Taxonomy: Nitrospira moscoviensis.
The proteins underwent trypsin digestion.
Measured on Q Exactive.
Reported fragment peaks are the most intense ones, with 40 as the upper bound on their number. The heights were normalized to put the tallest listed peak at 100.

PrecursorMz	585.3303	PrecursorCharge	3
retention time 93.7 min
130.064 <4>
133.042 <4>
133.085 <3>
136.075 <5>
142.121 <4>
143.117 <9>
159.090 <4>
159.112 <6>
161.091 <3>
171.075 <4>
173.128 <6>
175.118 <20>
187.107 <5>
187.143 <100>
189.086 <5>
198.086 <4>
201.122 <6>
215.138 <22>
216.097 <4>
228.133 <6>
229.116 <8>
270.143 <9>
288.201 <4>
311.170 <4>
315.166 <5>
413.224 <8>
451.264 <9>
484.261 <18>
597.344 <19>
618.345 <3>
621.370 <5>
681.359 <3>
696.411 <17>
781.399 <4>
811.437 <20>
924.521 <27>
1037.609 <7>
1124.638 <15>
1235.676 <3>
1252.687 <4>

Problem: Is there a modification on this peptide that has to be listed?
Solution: No.

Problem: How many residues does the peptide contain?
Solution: Length: 16 residues.

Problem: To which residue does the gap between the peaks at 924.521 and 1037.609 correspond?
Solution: That is a gap of 113.088, so it matches leucine or isoleucine (L/I) (residue mass 113.084).

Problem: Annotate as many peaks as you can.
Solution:
* 175.118 = y1
* 413.224 = y3
* 484.261 = y4
* 597.344 = y5
* 696.411 = y6
* 811.437 = y7
* 924.521 = y8
* 1037.609 = y9
* 1124.638 = y10
* 1252.687 = y11
* 215.138 = b2
* 1235.676 = y11-NH3
* 618.345 = y11-NH3++
* 187.143 = a2
* 159.112 = internal SV-CO
* 161.091 = internal TS-CO
* 171.075 = internal TS-H2O
* 173.128 = internal SI-CO
* 187.107 = internal SV
* 189.086 = internal TS
* 198.086 = internal QS-H2O
* 201.122 = internal SI
* 216.097 = internal QS
* 228.133 = internal VQ
* 229.116 = internal LD
* 315.166 = internal SVQ

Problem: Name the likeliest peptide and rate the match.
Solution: TLTSVQSILDVLATHR
Certainty: firm, 99%

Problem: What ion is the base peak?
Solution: m/z 187.143 represents a2, namely the first 2 residues (TL), charge 1+, minus CO.

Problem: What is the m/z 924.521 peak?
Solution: m/z 924.521, ion y8, the last 8 residues (LDVLATHR), charge 1+.

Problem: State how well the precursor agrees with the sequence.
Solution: Theory gives m/z 585.3317; the error is then -2.5 ppm.

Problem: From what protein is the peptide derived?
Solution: 3-dehydroquinate synthase (aroB, A0A0K2G9M9), residues 81 to 96.